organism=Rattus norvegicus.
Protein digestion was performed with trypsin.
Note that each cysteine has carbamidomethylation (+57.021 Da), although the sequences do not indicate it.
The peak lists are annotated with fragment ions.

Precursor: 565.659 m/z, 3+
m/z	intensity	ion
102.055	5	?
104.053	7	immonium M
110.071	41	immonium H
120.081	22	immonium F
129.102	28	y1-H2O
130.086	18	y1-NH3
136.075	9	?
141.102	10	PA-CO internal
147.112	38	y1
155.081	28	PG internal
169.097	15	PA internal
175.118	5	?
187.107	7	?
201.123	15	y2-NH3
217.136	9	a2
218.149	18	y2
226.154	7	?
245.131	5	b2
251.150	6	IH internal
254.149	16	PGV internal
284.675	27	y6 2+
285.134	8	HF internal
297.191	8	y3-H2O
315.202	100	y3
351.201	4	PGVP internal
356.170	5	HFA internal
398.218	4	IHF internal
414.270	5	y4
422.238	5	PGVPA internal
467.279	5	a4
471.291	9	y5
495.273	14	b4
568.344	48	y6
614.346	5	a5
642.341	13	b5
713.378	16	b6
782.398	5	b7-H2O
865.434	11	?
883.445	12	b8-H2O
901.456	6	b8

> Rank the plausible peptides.
MLIHFASTLLPGVPAK
Conf.: very strong, 99%
Lower-ranked matches: none close